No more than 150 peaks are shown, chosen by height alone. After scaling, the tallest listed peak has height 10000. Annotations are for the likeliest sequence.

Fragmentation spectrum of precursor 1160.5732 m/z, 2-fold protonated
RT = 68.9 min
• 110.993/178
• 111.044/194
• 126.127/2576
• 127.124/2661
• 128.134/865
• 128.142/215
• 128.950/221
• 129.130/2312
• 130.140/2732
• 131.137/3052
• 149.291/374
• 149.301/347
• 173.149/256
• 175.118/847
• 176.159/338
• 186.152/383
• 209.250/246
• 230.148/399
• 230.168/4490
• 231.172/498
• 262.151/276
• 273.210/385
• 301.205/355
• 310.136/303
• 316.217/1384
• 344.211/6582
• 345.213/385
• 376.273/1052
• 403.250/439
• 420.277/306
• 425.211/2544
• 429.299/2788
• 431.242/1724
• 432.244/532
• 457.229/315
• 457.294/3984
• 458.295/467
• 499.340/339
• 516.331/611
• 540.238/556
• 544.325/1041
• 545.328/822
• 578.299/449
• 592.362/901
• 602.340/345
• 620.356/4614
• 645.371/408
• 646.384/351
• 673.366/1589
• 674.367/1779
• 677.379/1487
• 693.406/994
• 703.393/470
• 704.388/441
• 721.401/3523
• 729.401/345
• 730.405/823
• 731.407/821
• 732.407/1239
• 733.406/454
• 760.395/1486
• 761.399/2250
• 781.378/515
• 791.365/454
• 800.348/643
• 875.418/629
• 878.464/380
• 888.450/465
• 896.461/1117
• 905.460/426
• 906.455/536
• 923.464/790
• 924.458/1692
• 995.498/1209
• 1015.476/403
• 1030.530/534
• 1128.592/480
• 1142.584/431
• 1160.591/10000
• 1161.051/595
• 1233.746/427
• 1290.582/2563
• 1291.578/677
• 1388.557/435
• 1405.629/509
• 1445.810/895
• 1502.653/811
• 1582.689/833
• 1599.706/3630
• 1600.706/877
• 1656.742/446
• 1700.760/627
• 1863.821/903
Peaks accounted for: 175.118 [y1 +R], 262.151 [y2 +S], 425.211 [y3 +Y], 540.238 [y4 +D], 781.378 [y6 +IQ], 1015.476 [y8 +SF], 1290.582 [y11 +SST], 1502.653 [y13 +PD], 1599.706 [y14 +P], 1700.760 [y15 +T], 1863.821 [y16 +Y], 344.211 [b1 +(tmt)-N], 457.294 [b2 +I], 620.356 [b3 +Y], 721.401 [b4 +T], 1030.530 [b7 +PPD], 1582.689 [y14-NH3], 791.365 [y14-H2O(2+)], 602.340 [b3-H2O], 703.393 [b4-H2O], 316.217 [a1], 429.299 [a2], 592.362 [a3], 693.406 [a4], 310.136 [PPD internal], 230.168 [cleaved tag], 126.127 [reporter ion], 127.124 [reporter ion], 128.134 [reporter ion], 128.142 [reporter ion], 129.130 [reporter ion], 130.140 [reporter ion], 131.137 [reporter ion], 231.172 [cleaved tag+i], 345.213 [b1+i], 458.295 [b2+i], 1291.578 [y11+i], 1600.706 [y14+i]
First choice: (tmt)-NIYTPPDSSTSFIQDYSR (99%)
PTMs: a TMT 6/10/11-plex tag on the N-terminus
Molecular formula: C100[13C]4H155N24[15N]O35
Theoretical neutral mass: 2319.1222 Da
Error: +4.2 ppm
Matched intensity: 57%
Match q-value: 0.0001

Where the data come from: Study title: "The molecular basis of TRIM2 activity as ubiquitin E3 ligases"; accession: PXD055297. Species in the dataset: Homo sapiens and Mus musculus. Sample details: method: TMT isobaric labelling, high pH reversed-phase fractionation, nanoLC-MS/MS DDA; fraction: fraction 11. Digestion enzyme: trypsin. The fragments were produced by HCD.